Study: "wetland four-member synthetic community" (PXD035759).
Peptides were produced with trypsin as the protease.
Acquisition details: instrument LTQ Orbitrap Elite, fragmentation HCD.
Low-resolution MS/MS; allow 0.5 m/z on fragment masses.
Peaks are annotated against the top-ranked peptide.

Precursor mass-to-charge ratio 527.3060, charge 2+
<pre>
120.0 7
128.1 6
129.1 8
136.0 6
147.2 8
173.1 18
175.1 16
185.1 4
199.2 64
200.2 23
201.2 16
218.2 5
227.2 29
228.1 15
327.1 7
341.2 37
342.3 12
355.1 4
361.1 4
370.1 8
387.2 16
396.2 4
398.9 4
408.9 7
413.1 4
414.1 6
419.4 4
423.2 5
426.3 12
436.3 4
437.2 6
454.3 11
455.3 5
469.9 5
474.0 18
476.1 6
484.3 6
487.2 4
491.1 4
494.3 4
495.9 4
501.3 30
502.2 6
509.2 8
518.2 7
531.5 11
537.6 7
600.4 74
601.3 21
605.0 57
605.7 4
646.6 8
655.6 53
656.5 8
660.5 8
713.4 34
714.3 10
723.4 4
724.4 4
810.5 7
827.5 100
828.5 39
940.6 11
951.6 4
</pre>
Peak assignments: y1 +R = 175.1, y3 +PD = 387.2, y4 +N = 501.3, y5 +V = 600.4, y6 +I = 713.4, y7 +N = 827.5, y8 +L = 940.6, b2 +LL = 227.2, b3 +N = 341.2, b4 +I = 454.3, y3-NH3 = 370.1, y4-NH3 = 484.3, y7-NH3 = 810.5, b4-H2O = 436.3, a2 = 199.2, a4 = 426.3, y4 13C = 502.2, y5 13C = 601.3, y6 13C = 714.3, y7 13C = 828.5
Peptide call: LLNIVNPDR
Match confidence: 0.99
Not ruled out: nothing close
Modifications: none
Matched intensity: 56%
Cleavages seen: 7 of 8
Protein: Pantothenate synthetase (panC, B8I2Z3)
Location: 134-142
Taxon: Ruminiclostridium cellulolyticum
Neutral mass: 1052.597 Da